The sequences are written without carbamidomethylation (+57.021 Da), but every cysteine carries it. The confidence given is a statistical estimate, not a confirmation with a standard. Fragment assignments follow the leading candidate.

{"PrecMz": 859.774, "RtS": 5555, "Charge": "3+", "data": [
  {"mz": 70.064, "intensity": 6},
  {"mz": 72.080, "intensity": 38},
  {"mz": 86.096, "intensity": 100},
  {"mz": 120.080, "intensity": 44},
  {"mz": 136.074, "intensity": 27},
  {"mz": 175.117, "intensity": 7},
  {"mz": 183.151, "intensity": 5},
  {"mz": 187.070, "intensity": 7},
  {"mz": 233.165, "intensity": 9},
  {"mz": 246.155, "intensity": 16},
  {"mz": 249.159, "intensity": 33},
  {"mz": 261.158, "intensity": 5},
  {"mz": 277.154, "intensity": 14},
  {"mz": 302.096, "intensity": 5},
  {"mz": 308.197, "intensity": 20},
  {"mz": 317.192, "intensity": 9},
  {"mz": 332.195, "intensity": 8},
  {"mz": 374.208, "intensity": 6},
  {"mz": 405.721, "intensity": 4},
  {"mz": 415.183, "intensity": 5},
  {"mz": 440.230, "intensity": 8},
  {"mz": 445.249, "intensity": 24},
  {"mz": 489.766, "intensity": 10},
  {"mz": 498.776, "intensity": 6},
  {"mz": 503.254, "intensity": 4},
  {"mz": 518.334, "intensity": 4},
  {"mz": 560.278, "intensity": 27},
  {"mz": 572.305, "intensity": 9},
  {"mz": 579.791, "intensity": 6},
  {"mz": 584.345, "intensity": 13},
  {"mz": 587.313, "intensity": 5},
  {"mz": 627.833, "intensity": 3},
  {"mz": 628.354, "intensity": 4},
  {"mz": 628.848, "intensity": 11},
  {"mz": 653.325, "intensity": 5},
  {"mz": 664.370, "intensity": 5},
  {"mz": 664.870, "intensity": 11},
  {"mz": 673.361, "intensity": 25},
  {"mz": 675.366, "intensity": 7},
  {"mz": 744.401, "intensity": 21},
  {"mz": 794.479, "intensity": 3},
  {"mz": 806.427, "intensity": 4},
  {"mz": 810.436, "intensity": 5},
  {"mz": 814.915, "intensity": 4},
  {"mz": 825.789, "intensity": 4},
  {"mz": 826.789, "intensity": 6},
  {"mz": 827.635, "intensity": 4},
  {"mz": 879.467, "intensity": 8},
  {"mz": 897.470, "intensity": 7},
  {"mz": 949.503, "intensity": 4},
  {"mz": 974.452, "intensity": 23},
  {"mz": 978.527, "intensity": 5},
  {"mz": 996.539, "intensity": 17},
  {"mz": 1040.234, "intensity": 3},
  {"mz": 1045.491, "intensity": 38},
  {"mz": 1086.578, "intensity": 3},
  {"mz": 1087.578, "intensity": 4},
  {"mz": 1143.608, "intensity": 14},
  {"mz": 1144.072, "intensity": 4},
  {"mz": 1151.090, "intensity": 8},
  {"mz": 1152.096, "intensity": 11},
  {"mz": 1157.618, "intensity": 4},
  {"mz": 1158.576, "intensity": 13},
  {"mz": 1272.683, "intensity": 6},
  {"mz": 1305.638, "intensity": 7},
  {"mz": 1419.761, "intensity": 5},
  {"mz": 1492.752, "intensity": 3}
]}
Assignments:
  175.117 y1
  246.155 y2
  317.192 y3
  445.249 y4
  560.278 y5
  673.361 y6
  744.401 y7
  974.452 y9
  1045.491 y10
  1158.576 y11
  579.791 y11++
  1305.638 y12
  653.325 y12++
  1151.090 y21++
  277.154 b2
  374.208 b3
  584.345 b5
  794.479 b7
  1086.578 b9
  1272.683 b11
  1419.761 b12
  249.159 a2
  187.070 int AD
  233.165 int FI-CO
  261.158 int FI
  302.096 int ADD
  308.197 int LPP
  332.195 int FIA
  415.183 int IADD
  518.334 int PPIPL
  70.064 immonium P
  72.080 immonium V
  86.096 immonium L/I
  120.080 immonium F
  136.074 immonium Y
  1087.578 b9 isotope
Match: YLPPIPLYESVFIADDALDQAAR
Probability: 99%
Elemental formula: C120H181N27O36; Backbone bonds with an ion: 16 of 22; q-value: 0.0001; Species: Pseudomonas taiwanensis; Neutral mass: 2576.300 Da

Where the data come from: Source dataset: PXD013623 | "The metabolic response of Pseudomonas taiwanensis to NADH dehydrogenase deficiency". The analysed material came from Pseudomonas taiwanensis. The study tests whether the three respiratory-chain NADH dehydrogenases of the obligate aerobe Pseudomonas taiwanensis are essential, and how knocking out their genes affects physiology and metabolism. Proteomes of wild type and knockout strains were sampled at early, mid and late exponential growth. Conditions of this sample: strain: VLB120; material: cells. enzyme=trypsin. Instrument = 6550 iFunnel Q-TOF LC/MS.